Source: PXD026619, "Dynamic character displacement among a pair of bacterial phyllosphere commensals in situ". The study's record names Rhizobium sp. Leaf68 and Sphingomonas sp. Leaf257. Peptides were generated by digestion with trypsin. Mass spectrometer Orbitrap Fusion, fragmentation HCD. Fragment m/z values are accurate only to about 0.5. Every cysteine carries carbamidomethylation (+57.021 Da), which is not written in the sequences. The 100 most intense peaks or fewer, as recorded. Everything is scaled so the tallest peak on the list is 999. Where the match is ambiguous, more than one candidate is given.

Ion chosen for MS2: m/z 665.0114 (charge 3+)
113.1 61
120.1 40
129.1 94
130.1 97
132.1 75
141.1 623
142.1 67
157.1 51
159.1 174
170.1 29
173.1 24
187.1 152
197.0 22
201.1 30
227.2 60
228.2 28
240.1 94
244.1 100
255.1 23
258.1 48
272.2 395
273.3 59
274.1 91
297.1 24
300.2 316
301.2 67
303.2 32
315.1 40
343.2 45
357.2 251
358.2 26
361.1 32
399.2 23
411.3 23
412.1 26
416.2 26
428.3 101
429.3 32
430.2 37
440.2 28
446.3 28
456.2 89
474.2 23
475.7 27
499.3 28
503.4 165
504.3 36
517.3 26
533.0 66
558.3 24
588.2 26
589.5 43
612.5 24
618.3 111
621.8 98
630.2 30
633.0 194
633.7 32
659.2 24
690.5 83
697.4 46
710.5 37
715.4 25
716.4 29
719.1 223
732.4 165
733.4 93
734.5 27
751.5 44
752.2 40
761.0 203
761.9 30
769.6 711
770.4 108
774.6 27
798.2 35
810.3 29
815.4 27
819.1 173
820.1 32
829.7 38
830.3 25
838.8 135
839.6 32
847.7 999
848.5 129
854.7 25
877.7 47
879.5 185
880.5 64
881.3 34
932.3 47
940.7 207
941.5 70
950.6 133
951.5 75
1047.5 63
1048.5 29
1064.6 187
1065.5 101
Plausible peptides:
- IWGVTGDSLNAFNDSLRK [confident, 99%]
Chemical formula: C88H137N25O28; Error: +2.9 ppm; Share of listed intensity explained: 59%; Bonds covered: 15 of 17; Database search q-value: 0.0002; Measured neutral mass: 1992.012 Da
Annotation: 120.1 [imm(F)]; 129.1 [y1-H2O]; 130.1 [y1-NH3]; 159.1 [imm(W)]; 272.2 [a2]; 300.2 [b2]; 303.2 [y2]; 357.2 [b3]; 358.2 [b3 13C]; 428.3 [a4]; 456.2 [b4]; 503.4 [y4]; 504.3 [y4 13C]; 589.5 [y10^2]; 618.3 [y5]; 633.0 [y11^2]; 690.5 [y12^2]; 715.4 [y6-NH3]; 719.1 [y13^2]; 732.4 [y6]; 733.4 [y6 13C]; 769.6 [y14^2]; 819.1 [y15^2]; 847.7 [y16^2]; 879.5 [y7]; 880.5 [y7 13C]; 940.7 [y17^2]; 950.6 [y8]; 951.5 [y8 13C]; 1064.6 [y9]; 1065.5 [y9 13C]